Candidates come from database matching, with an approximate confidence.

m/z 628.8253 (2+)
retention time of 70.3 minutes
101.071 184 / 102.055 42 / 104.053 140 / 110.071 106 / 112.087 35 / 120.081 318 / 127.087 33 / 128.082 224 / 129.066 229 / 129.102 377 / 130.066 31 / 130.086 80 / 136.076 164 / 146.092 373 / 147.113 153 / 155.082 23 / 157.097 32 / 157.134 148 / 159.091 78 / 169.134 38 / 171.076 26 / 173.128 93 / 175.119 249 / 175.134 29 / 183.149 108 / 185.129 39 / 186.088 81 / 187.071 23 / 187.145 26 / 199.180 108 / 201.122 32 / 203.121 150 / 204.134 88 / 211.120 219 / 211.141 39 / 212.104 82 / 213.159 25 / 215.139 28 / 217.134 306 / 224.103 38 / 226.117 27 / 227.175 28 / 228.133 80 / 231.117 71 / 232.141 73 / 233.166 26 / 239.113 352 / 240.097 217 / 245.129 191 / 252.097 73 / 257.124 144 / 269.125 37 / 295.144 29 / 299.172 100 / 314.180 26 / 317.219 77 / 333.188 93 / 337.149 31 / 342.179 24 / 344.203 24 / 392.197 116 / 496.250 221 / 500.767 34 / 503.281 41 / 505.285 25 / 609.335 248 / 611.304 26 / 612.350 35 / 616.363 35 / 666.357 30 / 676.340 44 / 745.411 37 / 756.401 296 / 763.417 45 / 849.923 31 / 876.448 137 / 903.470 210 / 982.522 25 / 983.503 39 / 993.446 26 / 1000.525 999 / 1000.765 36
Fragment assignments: 175.119 y1 +R | 232.141 y2 +G | 333.188 y3 +T | 496.250 y4 +Y | 609.335 y5 +L | 756.401 y6 +F | 903.470 y7 +F | 1000.525 y8 +P | 500.767 y8 2+ | 257.124 b2 +QQ | 982.522 y8-H2O | 983.503 y8-NH3 | 239.113 b2-H2O | 240.097 b2-NH3 | 337.149 b3-NH3 | 101.071 a1 | 217.134 int. PF-CO | 226.117 int. QP | 245.129 int. PF | 295.144 int. FF | 392.197 int. PFF | 112.087 R-NH3 immonium | 120.081 F immonium | 136.076 Y immonium
Suggested sequence: QQPFFLYTGR [99%]
Modified residues: none
Monoisotopic mass: 1255.6350 Da
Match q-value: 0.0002
Source protein: Tryptophan--tRNA ligase, cytoplasmic (DPMN_097311, A0A9D4R5M3)
Residues: 92-101
Taxon: Dreissena polymorpha
Likely co-fragmented peptide: NGPLMELGEIGK (2+), giving 147.113 y1 | 204.134 y2 | 269.125 b3 | 317.219 y3 | 503.281 y5 | 616.363 y6 | 745.411 y7 | 876.448 y8

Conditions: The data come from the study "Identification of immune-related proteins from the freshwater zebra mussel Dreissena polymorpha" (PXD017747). Species sampled: Dreissena polymorpha. Proteolytic enzyme: trypsin. Acquired on Q Exactive HF.